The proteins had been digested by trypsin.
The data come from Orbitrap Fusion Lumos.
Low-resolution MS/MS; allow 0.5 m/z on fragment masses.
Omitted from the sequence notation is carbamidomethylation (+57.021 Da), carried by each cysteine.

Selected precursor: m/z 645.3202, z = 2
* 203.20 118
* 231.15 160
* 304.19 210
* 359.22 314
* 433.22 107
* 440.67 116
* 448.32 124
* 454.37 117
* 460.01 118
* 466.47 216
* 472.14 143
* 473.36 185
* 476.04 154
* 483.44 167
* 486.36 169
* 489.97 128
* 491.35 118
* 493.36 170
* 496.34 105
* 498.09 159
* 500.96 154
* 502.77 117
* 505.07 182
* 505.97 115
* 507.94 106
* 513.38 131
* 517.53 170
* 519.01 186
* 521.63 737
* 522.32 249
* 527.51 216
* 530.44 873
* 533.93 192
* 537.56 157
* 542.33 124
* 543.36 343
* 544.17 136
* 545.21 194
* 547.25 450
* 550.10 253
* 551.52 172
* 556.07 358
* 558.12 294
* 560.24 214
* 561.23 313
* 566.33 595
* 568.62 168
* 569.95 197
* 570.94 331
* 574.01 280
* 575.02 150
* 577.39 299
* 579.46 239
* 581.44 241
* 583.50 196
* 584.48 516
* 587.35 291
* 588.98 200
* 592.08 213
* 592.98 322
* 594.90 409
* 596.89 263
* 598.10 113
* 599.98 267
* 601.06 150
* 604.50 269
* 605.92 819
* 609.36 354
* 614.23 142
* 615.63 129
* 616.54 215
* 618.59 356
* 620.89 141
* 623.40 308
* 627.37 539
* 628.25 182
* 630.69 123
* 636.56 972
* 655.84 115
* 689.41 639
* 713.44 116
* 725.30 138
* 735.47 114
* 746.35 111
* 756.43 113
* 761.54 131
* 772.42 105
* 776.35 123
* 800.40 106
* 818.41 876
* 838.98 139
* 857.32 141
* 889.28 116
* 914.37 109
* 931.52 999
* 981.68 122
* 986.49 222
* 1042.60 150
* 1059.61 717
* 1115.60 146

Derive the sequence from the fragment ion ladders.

At charge 2+, a precursor m/z of 645.3202 gives a neutral mass of 1288.626 Da.

y ions, from the C-terminus, starting at water plus a proton (19.018):
y2 304.19: +285.17 = a gap that may be E + R, or V + W (this step gives no order)
y3 433.22: +129.03 = E
y4 561.23: +128.01 = K/Q
y5 689.41: +128.18 = K/Q
y6 818.41: +129.00 = E
y7 931.52: +113.11 = L/I
y8 1059.61: +128.09 = K/Q
Step from the last y ion to MH+: 230.02 = a gap that may be D + D, or E + T, or M + V (this step gives no order)

b series read N-terminus first; origin at a proton (1.007):
b2 231.15: +230.14 = a gap that may be D + D, or E + T, or M + V (this step gives no order)
b3 359.22: +128.07 = K/Q
b4 472.14: +112.92 = L/I
b? 986.49: +514.35 = an unresolved gap
b? 1115.60: +129.11 = E
(MH+ - H2O) less the final b ion: 156.02 = R

The steps fix (230.14 Da)(K/Q)LE(K/Q)(K/Q)EER, where a mass stands for residues that they leave open. Any L could be I.

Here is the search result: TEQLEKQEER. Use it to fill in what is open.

TE accounts for the 230.14 gap (calc. 230.090).
Total: 1288.626 Da calculated, 1288.626 Da from the precursor.

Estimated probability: 99%
Fragment assignments: 203.20: a(2)+, 231.15: b(2)+, 304.19: y(2)+, 359.22: b(3)+, 433.22: y(3)+, 466.47: y(7)++, 472.14: b(4)+, 530.44: y(8)++, 561.23: y(4)+, 594.90: y(9)++, 636.56: p-H2O++, 689.41: y(5)+, 800.40: y(6)-H2O+, 818.41: y(6)+, 931.52: y(7)+, 986.49: b(8)+, 1042.60: y(8)-NH3+, 1059.61: y(8)+, 1115.60: b(9)+